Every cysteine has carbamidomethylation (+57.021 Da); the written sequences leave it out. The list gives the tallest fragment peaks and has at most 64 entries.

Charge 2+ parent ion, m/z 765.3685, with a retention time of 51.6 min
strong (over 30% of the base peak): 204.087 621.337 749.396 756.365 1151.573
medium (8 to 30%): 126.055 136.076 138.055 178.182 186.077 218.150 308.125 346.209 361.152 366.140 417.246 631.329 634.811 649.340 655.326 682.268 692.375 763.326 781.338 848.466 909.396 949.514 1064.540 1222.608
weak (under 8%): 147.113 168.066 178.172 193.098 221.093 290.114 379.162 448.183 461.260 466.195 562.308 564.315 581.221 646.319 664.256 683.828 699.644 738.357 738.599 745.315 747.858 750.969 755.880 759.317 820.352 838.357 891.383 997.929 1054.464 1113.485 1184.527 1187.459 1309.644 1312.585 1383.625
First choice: GYSASDTVGAGFAQAK
Reliability: almost certain
Modifications: none
Monoisotopic mass: 1528.7158 Da
Explained intensity: 71%
Cleavages seen: 14 of 15
Source protein: Heat shock 70 kDa protein 12A (Hspa12a, Q8K0U4)
Position in protein: 265-280
Protein's organism: Mus musculus
Neutral mass: 1528.722 Da
Cleavage: one end was not made by the enzyme
Assigned peaks: y8 749.396, precursor-H2O 2+ 756.365, y12 1151.573, y6 621.337, b8-H2O 763.326, b8 781.338, y9 848.466, y11 1064.540, y10 949.514, y14 2+ 655.326, y7 692.375, b4-H2O 361.152, b10 909.396, b7 682.268, y4 417.246, y2 218.150, y3 346.209, b3 308.125, y13 1222.608, imm Y 136.076, y1 147.113, b10-H2O 891.383, y14 1309.644, a2 193.098, y5 564.315, b5 466.195, b14 1312.585, b2 221.093, b6 581.221, b7-H2O 664.256, b9 838.357, b4 379.162, b9-H2O 820.352, b13 1184.527, b3-H2O 290.114, b5-H2O 448.183, b12 1113.485, y14-H2O 2+ 646.319, b15 1383.625

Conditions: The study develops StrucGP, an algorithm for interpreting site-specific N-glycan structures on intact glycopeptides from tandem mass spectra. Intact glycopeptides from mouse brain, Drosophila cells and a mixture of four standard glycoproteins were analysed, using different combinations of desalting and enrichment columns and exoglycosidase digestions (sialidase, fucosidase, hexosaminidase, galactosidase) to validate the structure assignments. Experimental condition: organism: Mus musculus; material: brain; treatment: sialidase. Proteins were cut into peptides with trypsin. Spectra from Orbitrap Fusion Lumos, fragmentation method HCD.